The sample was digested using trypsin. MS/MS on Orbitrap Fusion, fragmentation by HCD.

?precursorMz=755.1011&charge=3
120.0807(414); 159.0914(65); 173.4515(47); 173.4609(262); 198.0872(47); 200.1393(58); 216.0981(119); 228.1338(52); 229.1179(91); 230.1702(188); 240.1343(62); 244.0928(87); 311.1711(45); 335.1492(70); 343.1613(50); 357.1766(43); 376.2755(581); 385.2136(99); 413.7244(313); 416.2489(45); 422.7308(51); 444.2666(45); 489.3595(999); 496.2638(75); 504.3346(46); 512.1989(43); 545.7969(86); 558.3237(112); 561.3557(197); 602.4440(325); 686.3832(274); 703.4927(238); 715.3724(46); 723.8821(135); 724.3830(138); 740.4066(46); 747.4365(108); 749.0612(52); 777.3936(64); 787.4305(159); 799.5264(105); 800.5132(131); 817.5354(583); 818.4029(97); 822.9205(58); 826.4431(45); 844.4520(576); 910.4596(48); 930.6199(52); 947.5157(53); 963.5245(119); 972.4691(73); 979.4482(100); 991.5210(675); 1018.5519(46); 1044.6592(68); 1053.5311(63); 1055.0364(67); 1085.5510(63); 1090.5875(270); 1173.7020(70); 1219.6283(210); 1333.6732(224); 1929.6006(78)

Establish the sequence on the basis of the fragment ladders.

Precursor neutral mass is 2262.281 Da (m/z 755.1011, charge state 3+).

Take water plus a proton (19.018) as the start and read the y series from the C-terminus:
y1 376.2755: +357.2577 = K(+229.16)
y2 489.3595: +113.0840 = L/I
y3 602.4440: +113.0845 = L/I
y4 703.4927: +101.0487 = T
y5 817.5354: +114.0427 = N
y6 930.6199: +113.0845 = L/I
y7 1044.6592: +114.0393 = N
y8 1173.7020: +129.0428 = E
The last y ion falls 1089.59 short of MH+, which corresponds to a gap that this step does not resolve

b fragments, read from the N-terminus, starting with one proton (1.007):
b1 416.2489: +415.2416 = W with the terminal +229.16
b3 558.3237: +142.0748 = maybe A + A
b4 686.3832: +128.0595 = Q
b5 787.4305: +101.0473 = T
b6 844.4520: +57.0215 = G
b7 991.5210: +147.0690 = F
b8 1090.5875: +99.0665 = V
b9 1219.6283: +129.0408 = E
b10 1333.6732: +114.0449 = N

That gives [TMT6plex]-W<142.0748>QTGFVENLNTLLK[TMT6plex]; these steps do not settle the rest. Each L may be isoleucine.

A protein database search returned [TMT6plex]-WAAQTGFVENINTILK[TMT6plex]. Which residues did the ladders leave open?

142.0748: AA, 142.074 by calculation
Whole peptide: calculated 2262.278 Da, measured 2262.281.

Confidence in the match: 0.99
Explained peaks:
* 120.0807 = Imm-F
* 159.0914 = Imm-W
* 198.0872 = int(NT-18)
* 200.1393 = int(NI-28)
* 216.0981 = int(NT)
* 228.1338 = int(NI)
* 229.1179 = int(VE)
* 230.1702 = cleaved tag
* 244.0928 = int(EN)
* 343.1613 = int(VEN)
* 357.1766 = int(ENI)
* 376.2755 = y1
* 416.2489 = b1
* 489.3595 = y2
* 558.3237 = b3
* 602.4440 = y3
* 686.3832 = b4
* 703.4927 = y4
* 787.4305 = b5
* 799.5264 = y5-18
* 800.5132 = y5-17
* 817.5354 = y5
* 826.4431 = b6-18
* 844.4520 = b6
* 930.6199 = y6
* 963.5245 = a7
* 991.5210 = b7
* 1044.6592 = y7
* 1090.5875 = b8
* 1173.7020 = y8
* 1219.6283 = b9
* 1333.6732 = b10